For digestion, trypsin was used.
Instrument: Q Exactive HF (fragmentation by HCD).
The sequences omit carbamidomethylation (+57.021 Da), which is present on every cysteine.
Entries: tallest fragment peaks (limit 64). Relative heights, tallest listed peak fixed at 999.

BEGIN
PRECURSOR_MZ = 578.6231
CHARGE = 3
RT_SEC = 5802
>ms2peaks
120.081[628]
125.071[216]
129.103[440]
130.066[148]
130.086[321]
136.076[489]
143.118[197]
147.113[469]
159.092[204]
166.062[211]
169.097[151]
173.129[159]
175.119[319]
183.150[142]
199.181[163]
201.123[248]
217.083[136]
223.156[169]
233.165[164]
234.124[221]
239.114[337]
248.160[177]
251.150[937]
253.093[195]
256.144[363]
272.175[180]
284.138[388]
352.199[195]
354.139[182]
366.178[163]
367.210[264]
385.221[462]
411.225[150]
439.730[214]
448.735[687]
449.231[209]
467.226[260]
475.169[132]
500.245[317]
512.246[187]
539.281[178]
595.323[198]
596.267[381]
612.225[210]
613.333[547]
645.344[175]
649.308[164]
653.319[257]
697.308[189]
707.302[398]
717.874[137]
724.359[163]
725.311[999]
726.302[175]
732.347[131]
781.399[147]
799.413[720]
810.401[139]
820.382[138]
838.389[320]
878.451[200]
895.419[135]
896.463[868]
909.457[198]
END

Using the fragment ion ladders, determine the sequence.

Converting the precursor at m/z 578.6231 (3+) to neutral mass gives 1732.847 Da.

y series | from C-terminus | start H2O + H+ (19.018):
y1 147.113: +128.095 = K
y2 248.160: +101.047 = T
y3 385.221: +137.061 = H
y4 500.245: +115.024 = D
y5 613.333: +113.088 = L/I
y6 799.413: +186.080 = W
y7 896.463: +97.050 = P
Remaining mass between the last y ion and MH+: 837.39 = a gap (residues unknown)

b ions read from the N-terminal end; the starting point is a proton (1.007):
b2 251.150: +250.143 = a mass that would fit H + L/I
b3 352.199: +101.049 = T
b4 467.226: +115.027 = D
b5 596.267: +129.041 = E
b6 725.311: +129.044 = E
b7 838.389: +113.078 = L/I

Reading, N- to C-terminus: <250.143>TDEELPWLDHTK (unresolved stretches are given as masses). Leu and Ile weigh the same, so both are written L.

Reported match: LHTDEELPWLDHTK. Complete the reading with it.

- LH: calculated 250.143, observed 250.143
Its calculated mass is 1732.842 Da, and the precursor gives 1732.847.

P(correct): 99%
Assignments:
129.103,y1-H2O
130.086,y1-NH3
147.113,y1
159.092,W immonium
217.083,int TD
223.156,a2
239.114,int HT
248.160,y2
251.150,b2
253.093,int DH
256.144,int PW-CO
284.138,int PW
352.199,b3
354.139,int HTD
366.178,int LDH
367.210,y3-H2O
385.221,y3
439.730,y7-H2O++
448.735,y7++
467.226,b4
475.169,int TDEE
500.245,y4
595.323,y5-H2O
596.267,b5
613.333,y5
649.308,int PWLDH
707.302,b6-H2O
725.311,b6
781.399,y6-H2O
799.413,y6
810.401,a7
820.382,b7-H2O
838.389,b7
878.451,y7-H2O
896.463,y7